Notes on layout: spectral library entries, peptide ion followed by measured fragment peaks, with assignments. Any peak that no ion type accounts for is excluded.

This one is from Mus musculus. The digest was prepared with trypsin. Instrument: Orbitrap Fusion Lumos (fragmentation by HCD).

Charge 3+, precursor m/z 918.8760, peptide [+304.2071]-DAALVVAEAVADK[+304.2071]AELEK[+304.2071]
305.215 = 25 <intact tag>
420.242 = 45 <b1>
451.321 = 94 <y1>
491.280 = 12 <b2>
562.317 = 58 <b3>
580.364 = 30 <y2>
663.419 = 30 <y6 2+>
675.401 = 87 <b4>
693.448 = 19 <y3>
746.474 = 11 <a5>
756.454 = 18 <y8 2+>
774.468 = 100 <b5>
822.490 = 17 <y4>
841.505 = 16 <y10 2+>
873.537 = 75 <b6>
893.534 = 22 <y5>
931.551 = 10 <b13 2+>
941.539 = 15 <y12 2+>
944.575 = 24 <b7>
991.078 = 12 <y13 2+>
1031.592 = 16 <b15 2+>
1040.609 = 19 <y14 2+>
1073.617 = 22 <b8>
1088.123 = 16 <b16 2+>
1097.155 = 12 <y15 2+>
1144.655 = 25 <b9>
1152.645 = 13 <b17 2+>
1243.722 = 21 <b10>
1325.824 = 13 <y6>
1429.778 = 15 <b12>
1440.855 = 13 <y7>
1511.890 = 16 <y8>
1610.968 = 15 <y9>
Certainty: 99%

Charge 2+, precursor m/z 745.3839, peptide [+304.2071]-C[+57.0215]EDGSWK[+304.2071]
305.215 = 28 <intact tag>
437.252 = 13 <a1>
451.321 = 100 <y1>
465.246 = 15 <b1>
594.292 = 14 <b2>
709.314 = 41 <b3>
724.432 = 17 <y3>
781.454 = 39 <y4>
853.377 = 24 <b5>
Certainty: 99%

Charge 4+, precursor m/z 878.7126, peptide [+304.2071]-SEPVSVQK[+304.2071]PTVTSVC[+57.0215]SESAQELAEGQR
101.071 = 3 <Q immonium>
158.092 = 2 <y1-NH3>
159.113 = 3 <VS-CO internal>
171.113 = 2 <PT-CO internal>
175.119 = 12 <y1>
181.097 = 6 <PT-H2O internal>
187.108 = 3 <VS internal>
199.108 = 4 <PT internal>
200.103 = 2 <AQ internal>
217.082 = 2 <SE internal>
240.098 = 2 <QE-H2O internal>
248.070 = 3 <C[+57.0215]S internal>
258.109 = 6 <QE internal>
280.166 = 6 <PTV-H2O internal>
286.151 = 2 <y2-NH3>
298.176 = 3 <PTV internal>
303.178 = 3 <y2>
305.215 = 15 <intact tag>
343.173 = 3 <y3-NH3>
359.103 = 3 <C[+57.0215]SE-H2O internal>
360.199 = 28 <y3>
377.113 = 3 <C[+57.0215]SE internal>
392.247 = 6 <b1>
399.224 = 4 <PTVT internal>
456.731 = 2 <y8-H2O 2+>
471.231 = 2 <y4-H2O>
489.242 = 16 <y4>
493.296 = 2 <a2>
503.280 = 3 <b2-H2O>
521.290 = 37 <b2>
560.280 = 25 <y5>
561.368 = 8 <QK[+304.2071] internal>
618.344 = 5 <b3>
660.439 = 2 <VQK[+304.2071] internal>
673.364 = 25 <y6>
689.419 = 5 <a4>
717.412 = 20 <b4>
723.435 = 2 <b8-H2O 2+>
732.441 = 100 <b8 2+>
747.471 = 5 <SVQK[+304.2071] internal>
784.394 = 3 <y7-H2O>
786.433 = 16 <b5-H2O>
802.407 = 21 <y7>
804.445 = 15 <b5>
822.487 = 3 <b10-H2O 2+>
831.489 = 8 <b10 2+>
872.021 = 4 <b11-H2O 2+>
875.522 = 3 <a6>
881.025 = 13 <b11 2+>
885.502 = 4 <b6-H2O>
903.512 = 10 <b6>
912.458 = 3 <y8-H2O>
913.441 = 7 <y8-NH3>
922.544 = 3 <b12-H2O 2+>
930.466 = 22 <y8>
931.551 = 7 <b12 2+>
943.590 = 4 <PVSVQK[+304.2071] internal>
966.060 = 10 <b13-H2O 2+>
975.066 = 7 <b13 2+>
1001.502 = 16 <y9>
1015.592 = 7 <b14-H2O 2+>
1024.601 = 4 <b14 2+>
1031.571 = 8 <b7>
1071.512 = 2 <y10-NH3>
1088.535 = 21 <y10>
1217.575 = 7 <y11>
1304.604 = 10 <y12>
1447.620 = 2 <y13-NH3>
1464.642 = 10 <y13>
Certainty: 99%